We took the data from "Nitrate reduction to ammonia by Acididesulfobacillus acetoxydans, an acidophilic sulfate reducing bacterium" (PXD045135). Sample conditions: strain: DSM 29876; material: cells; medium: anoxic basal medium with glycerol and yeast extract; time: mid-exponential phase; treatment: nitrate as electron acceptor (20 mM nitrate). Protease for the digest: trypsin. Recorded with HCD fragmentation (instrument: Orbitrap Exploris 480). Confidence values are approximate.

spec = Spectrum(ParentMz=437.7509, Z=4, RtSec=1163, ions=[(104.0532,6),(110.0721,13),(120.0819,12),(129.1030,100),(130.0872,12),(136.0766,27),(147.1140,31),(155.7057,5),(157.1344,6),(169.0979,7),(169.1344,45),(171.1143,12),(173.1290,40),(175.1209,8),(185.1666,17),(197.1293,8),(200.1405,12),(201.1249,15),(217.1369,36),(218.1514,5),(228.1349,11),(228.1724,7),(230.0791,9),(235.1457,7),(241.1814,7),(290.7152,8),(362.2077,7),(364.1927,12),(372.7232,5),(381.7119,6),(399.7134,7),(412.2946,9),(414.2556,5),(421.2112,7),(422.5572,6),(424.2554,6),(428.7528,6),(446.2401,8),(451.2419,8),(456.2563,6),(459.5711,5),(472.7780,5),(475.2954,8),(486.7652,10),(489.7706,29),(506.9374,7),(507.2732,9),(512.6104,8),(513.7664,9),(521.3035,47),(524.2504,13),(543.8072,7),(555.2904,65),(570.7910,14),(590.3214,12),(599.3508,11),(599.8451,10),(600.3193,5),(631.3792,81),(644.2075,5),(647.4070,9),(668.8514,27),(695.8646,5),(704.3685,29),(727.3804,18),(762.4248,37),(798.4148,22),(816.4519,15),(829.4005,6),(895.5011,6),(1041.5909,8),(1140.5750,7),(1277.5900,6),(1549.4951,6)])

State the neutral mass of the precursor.
Mass (neutral) 1746.974 Da, computed as (m/z − 1.00728) × 4.

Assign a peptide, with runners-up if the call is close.
IVKAPVNDLAHDLGSAK - 0.99

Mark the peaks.
110.0721: immonium H, 129.1030: y_1-H2O, 130.0872: y_1-NH3, 147.1140: y_1, 185.1666: a_2, 200.1405: y_2-H2O, 201.1249: y_2-NH3, 218.1514: y_2, 362.2077: y_4, 364.1927: y_7²⁺, 399.7134: y_8²⁺, 412.2946: b_4, 446.2401: y_13³⁺, 456.2563: y_9²⁺, 475.2954: y_5, 512.6104: y_15³⁺, 513.7664: y_10²⁺, 570.7910: y_11²⁺, 590.3214: y_6, 668.8514: y_13²⁺, 695.8646: y_14-NH3²⁺, 704.3685: y_14²⁺, 727.3804: y_7, 798.4148: y_8, 1140.5750: y_11

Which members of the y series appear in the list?
y1, y2, y4, y5, y6, y7, y8, y9, y10, y11, y13, y14 and y15.

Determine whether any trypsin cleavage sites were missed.
1 found, after K3.